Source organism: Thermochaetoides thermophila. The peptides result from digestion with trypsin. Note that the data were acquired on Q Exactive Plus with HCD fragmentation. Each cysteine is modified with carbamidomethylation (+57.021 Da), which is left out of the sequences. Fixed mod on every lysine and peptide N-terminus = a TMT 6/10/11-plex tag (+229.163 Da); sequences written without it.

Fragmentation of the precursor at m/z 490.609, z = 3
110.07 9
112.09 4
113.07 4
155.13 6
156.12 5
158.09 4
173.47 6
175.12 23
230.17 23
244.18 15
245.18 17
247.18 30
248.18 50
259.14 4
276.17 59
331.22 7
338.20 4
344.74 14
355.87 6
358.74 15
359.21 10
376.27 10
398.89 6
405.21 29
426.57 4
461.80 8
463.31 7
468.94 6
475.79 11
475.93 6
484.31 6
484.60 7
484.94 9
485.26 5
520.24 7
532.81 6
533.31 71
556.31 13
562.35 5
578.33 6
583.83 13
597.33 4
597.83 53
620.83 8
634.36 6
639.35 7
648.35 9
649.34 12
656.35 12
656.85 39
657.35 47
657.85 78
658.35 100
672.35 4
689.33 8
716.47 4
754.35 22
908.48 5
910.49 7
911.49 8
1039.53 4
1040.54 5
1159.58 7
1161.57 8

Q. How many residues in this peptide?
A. Length: 8 residues.

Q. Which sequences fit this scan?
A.
- EKPHDETR - 0.99

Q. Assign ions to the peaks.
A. 175.12 -> y1 | 276.17 -> y2 | 405.21 -> y3 | 520.24 -> y4 | 754.35 -> y6 | 556.31 -> y7++ | 359.21 -> b1 | 716.47 -> b2 | 358.74 -> b2++ | 475.79 -> b4++ | 533.31 -> b5++ | 597.83 -> b6++ | 648.35 -> b7++ | 158.09 -> y1-NH3 | 259.14 -> y2-NH3 | 639.35 -> b7-H2O++ | 331.22 -> a1 | 484.60 -> prec-H2O+++ | 484.94 -> prec-NH3+++ | 110.07 -> imm. H | 112.09 -> imm. R-NH3 | 230.17 -> cleaved tag

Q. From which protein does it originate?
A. Putative poly(A) binding protein (CTHT_0046100, G0S9J4, Chaetomium thermophilum), residues 9 to 16.

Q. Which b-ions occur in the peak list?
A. b1, b2, b4, b5, b6 and b7.

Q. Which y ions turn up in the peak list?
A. y1, y2, y3, y4, y6 and y7.

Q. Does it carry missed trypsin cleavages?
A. None.